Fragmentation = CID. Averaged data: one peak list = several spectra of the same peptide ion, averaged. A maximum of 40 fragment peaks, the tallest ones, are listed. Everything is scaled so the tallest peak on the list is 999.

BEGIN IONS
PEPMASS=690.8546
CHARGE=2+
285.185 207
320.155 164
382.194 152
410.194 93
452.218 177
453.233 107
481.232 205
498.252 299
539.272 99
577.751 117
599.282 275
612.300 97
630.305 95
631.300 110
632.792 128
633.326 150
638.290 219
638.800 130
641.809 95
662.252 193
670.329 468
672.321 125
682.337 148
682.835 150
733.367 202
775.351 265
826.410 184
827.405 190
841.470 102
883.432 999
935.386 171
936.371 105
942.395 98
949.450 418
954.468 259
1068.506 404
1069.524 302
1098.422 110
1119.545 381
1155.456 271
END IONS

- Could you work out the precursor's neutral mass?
  Multiplying (m/z − 1.00728) by 2 gives a neutral mass of 1379.695 Da.

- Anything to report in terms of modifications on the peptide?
  The answer is no.

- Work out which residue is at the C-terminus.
  The residue is arginine (R).

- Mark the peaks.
  452.22  y3
599.28  y4
670.33  y5
826.41  y7
883.43  y8
954.47  y9
1068.51  y10
498.25  b6
612.30  b8
632.79  y13-NH3 2+
410.19  b5-NH3
481.23  b6-NH3
682.34  parent-NH3 2+
682.84  parent-NH3 2+ M+1
827.41  y7 M+1
1069.52  y10 M+1

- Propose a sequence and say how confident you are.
  VGGVNAGGVAFYNR
Assignment confidence: 0.99

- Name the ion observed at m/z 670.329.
  m/z 670.329 is assigned as y5, that is, the last 5 residues (AFYNR), charge 1+.